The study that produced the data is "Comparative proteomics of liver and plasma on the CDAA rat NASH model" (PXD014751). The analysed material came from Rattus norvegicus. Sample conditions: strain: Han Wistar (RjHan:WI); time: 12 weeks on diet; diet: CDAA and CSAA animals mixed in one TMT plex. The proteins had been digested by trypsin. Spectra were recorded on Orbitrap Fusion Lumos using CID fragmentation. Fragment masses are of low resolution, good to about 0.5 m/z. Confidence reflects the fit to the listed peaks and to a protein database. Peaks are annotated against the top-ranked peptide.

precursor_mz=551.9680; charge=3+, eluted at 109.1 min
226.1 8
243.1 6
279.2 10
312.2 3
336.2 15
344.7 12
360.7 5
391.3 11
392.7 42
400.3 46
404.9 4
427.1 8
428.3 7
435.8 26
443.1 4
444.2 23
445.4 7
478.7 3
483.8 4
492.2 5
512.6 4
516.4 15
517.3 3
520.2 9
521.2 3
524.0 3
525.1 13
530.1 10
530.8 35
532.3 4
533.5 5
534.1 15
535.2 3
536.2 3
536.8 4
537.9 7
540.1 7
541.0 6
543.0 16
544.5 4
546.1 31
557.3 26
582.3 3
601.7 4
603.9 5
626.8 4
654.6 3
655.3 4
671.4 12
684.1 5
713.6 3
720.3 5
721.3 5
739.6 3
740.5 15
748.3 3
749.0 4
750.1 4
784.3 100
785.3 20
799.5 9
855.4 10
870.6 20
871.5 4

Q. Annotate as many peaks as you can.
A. [(279.2, "b3^2"), (312.2, "y2"), (336.2, "b4^2"), (392.7, "y6^2"), (400.3, "b5^2"), (435.8, "b6^2"), (444.2, "b2"), (445.4, "b2 M+1"), (492.2, "y8^2"), (546.1, "precursor-H2O^3"), (557.3, "b3"), (671.4, "b4"), (740.5, "b11^2"), (784.3, "y6"), (785.3, "y6 M+1"), (799.5, "b5"), (855.4, "y7"), (870.6, "b6"), (871.5, "b6 M+1")]

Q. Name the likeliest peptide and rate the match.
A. (tmt)-TLLNQAPDM(ox)LHR (confidence 0.99)

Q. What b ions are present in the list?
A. b2, b3, b4, b5, b6 and b11.

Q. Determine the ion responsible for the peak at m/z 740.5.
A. Assignment for m/z 740.5: b11^2, i.e. the first 11 residues (TLLNQAPDMLH), charge 2+.